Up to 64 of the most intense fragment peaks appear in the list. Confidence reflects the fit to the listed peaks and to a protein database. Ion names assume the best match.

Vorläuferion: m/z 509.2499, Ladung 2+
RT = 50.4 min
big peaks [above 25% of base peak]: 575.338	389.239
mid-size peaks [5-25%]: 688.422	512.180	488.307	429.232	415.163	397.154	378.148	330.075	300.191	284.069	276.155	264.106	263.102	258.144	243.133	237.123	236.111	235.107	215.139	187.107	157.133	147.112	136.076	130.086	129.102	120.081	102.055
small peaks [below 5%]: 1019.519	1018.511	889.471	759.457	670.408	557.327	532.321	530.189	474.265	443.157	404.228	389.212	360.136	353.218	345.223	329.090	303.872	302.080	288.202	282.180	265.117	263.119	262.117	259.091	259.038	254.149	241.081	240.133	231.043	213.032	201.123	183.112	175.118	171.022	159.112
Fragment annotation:
147.11	y1 +K
276.16	y2 +E
389.24	y3 +L
488.31	y4 +V
575.34	y5 +S
688.42	y6 +I
759.46	y7 +A
259.04	b2 +C(pyrocam)D
330.08	b3 +A
443.16	b4 +I
530.19	b5 +S
129.10	y1-H2O
130.09	y1-NH3
258.14	y2-H2O
557.33	y5-H2O
670.41	y6-H2O
429.23	y8-NH3²⁺
512.18	b5-H2O
231.04	a2
302.08	a3
415.16	a4
159.11	SV-CO internal
183.11	IS-H2O internal
187.11	SV internal
201.12	IS internal
215.14	LE-CO internal
243.13	LE internal
282.18	ISV-H2O internal
300.19	ISV internal
102.06	imm. E
Suggested sequence: C(pyrocam)DAISVLEK, probability 0.75; or none of these, probability 0.25
Measured neutral mass: 1016.485 Da

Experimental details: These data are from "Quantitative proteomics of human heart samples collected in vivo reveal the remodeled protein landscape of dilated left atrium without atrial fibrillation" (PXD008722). Sample organism: Homo sapiens. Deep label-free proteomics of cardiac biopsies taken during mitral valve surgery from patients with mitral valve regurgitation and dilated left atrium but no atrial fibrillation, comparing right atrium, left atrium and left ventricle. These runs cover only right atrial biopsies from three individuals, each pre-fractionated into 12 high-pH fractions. Experimental condition: material: right atrium biopsy; clinical group: mitral valve regurgitation; fraction: 11. Digestion was done with trypsin. MS2 spectra: HCD, acquired on Q Exactive.